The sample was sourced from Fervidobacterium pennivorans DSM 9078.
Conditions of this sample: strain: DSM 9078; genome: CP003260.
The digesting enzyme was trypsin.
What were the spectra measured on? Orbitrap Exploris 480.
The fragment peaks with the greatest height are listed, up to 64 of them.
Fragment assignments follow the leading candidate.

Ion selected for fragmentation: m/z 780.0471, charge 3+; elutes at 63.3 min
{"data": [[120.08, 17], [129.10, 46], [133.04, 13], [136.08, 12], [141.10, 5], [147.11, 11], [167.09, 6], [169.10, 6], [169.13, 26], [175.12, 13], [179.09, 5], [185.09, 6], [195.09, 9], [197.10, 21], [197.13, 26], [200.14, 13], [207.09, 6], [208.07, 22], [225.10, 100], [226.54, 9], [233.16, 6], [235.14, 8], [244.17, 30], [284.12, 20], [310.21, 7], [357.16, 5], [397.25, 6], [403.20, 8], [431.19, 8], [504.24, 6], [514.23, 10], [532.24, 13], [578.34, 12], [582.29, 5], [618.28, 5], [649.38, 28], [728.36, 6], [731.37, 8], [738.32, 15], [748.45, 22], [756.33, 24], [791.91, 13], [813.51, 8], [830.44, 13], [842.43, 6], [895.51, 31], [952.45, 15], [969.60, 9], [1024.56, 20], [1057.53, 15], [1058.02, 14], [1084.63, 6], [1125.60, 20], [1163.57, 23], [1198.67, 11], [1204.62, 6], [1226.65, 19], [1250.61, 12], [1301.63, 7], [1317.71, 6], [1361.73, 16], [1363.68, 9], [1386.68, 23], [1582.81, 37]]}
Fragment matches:
175.12  y1
578.34  y4
649.38  y5
748.45  y6
895.51  y7
1024.56  y8
1125.60  y9
1226.65  y10
1386.68  y11
1582.81  y13
791.91  y13 2+
842.43  y14 2+
225.10  b2
756.33  b7
952.45  b9
207.09  b2-H2O
738.32  b7-H2O
197.10  a2
141.10  int PA-CO
169.10  int PA
169.13  int PV-CO
197.13  int PV
284.12  int PAD
357.16  int PVC(cam)
431.19  int PADF
532.24  int PADFT
120.08  immonium F
133.04  immonium C(cam)
Candidate peptides:
1. SHPADFTPVC(cam)TTEFVAFQKR (99%)
Theoretical neutral mass: 2337.1212 Da | Mass error: -0.7 ppm | Cleavages seen: 12 of 19 | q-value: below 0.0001 | From protein: Peroxiredoxin (Ferpe_1805, H9UEB5) | Position in protein: 37-56 | Organism: Fervidobacterium pennivorans | Peptide ends: one end was not made by the enzyme